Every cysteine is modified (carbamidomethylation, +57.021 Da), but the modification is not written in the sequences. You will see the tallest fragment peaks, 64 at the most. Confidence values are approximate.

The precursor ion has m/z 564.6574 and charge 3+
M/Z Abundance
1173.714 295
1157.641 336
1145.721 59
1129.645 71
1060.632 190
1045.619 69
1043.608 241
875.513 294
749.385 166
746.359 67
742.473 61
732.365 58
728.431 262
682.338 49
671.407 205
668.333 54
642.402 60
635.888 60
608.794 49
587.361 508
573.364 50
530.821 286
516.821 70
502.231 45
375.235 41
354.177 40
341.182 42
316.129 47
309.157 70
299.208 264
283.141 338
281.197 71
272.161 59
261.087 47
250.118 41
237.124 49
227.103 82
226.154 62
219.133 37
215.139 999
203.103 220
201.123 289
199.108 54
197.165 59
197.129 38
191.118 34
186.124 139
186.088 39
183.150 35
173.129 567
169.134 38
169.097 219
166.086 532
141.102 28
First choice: KGIPVYRFVLPANAF, probability 99%
Molecular formula: C83H126N20O18
Calculated mass: 1690.9559 Da
Matched intensity: 48%
From protein: Platelet glycoprotein 4 (Cd36, Q08857)
Position in protein: 286-300
Residues the ladder does not order: K1-G2, P4-V9
Labelled peaks:
b3-H2O^2: 141.102
y1: 166.086
b2-NH3: 169.097
int(PV-CO): 169.134
int(AN): 186.088
b2: 186.124
int(PV): 197.129
y2: 237.124
b3-H2O: 281.197
int(PAN): 283.141
b3: 299.208
int(PANA): 354.177
y5-NH3: 502.231
b9^2: 530.821
b10^2: 587.361
b11^2: 635.888
b12^2: 671.407
b13^2: 728.431
b9-NH3: 1043.608
b9: 1060.632
a10: 1145.721
b10: 1173.714

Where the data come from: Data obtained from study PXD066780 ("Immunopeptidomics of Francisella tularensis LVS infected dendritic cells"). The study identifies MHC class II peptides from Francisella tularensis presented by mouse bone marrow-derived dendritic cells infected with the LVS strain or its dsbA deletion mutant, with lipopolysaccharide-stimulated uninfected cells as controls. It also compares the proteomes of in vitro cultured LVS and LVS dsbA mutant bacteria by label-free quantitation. Note that the peptides were measured with no protease digestion. Note that the instrument was Q Exactive.